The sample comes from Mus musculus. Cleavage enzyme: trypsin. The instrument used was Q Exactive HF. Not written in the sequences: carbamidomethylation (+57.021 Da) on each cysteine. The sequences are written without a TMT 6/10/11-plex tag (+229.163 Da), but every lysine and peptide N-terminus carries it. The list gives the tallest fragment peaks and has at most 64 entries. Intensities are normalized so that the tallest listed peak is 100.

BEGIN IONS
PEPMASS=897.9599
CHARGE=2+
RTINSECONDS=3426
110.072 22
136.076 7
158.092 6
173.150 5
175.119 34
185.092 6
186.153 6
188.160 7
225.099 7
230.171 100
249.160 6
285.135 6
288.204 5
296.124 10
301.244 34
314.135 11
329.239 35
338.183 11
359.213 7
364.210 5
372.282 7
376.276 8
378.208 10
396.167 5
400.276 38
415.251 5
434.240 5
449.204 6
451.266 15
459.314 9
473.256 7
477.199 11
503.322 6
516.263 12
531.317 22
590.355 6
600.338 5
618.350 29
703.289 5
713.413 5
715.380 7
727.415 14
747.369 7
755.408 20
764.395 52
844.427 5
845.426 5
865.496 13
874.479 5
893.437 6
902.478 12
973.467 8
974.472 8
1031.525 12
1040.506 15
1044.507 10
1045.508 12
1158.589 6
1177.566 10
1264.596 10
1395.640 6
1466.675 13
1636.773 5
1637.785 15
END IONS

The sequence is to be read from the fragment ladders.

Precursor record: m/z 897.9599 | charge 2+ | neutral mass 1793.905 Da.

y-ion ladder, read starting at the C-terminus, from H2O plus a proton (19.018):
y1 175.119: +156.101 = R
y2 288.204: +113.085 = L/I
y3 451.266: +163.062 = Y
y? 764.395: +313.129 = an open gap
y? 893.437: +129.042 = E
y? 1040.506: +147.069 = F
y? 1177.566: +137.060 = H
y? 1264.596: +87.030 = S
y? 1395.640: +131.044 = M
y? 1466.675: +71.035 = A
Last y ion to whole peptide (MH+): 328.24 = V with the terminal +229.16

b-ion series, N-terminus onward, starting at 1.007 (a proton):
b1 329.239: +328.232 = V with the terminal +229.16
b2 400.276: +71.037 = A
b3 531.317: +131.041 = M
b4 618.350: +87.033 = S
b5 755.408: +137.058 = H
b6 902.478: +147.070 = F
b7 1031.525: +129.047 = E

These steps get as far as VAMSHFE(313.129 Da)YLR, leaving the gaps open. Read L as L or I.

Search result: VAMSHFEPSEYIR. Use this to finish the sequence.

313.129: PSE, 313.127 by calculation
Calculated mass 1793.897 Da; observed 1793.905 Da.

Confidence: 99%
Peak annotations: 230.17 tag ion; 764.40 y_6; 400.28 b_2; 329.24 b_1; 301.24 a_1; 175.12 y_1; 618.35 b_4; 531.32 b_3; 110.07 imm. H; 755.41 b_5; 1040.51 y_8; 451.27 y_3; 727.42 a_5; 1466.68 y_12; 1031.53 b_7; 516.26 b_7²⁺; 902.48 b_6; 477.20 int(PSEY); 314.14 int(EPS); 1264.60 y_10; 296.12 int(EPS-H2O); 1177.57 y_9; 136.08 imm. Y; 747.37 y_6-NH3; 225.10 int(SH); 372.28 a_2; 590.36 a_4; 1395.64 y_11; 158.09 y_1-NH3; 285.14 int(HF); 893.44 y_7; 503.32 a_3; 185.09 int(PS); 874.48 a_6; 600.34 b_4-H2O; 288.20 y_2; 434.24 y_3-NH3
Looks chimeric with: ENLEEEAIIM[Oxidation]K, 2+, precursor 897.00. Ions: 376.28 y_1; 473.26 b_2; 715.38 b_4; 844.43 b_5; 973.47 b_6; 1044.51 b_7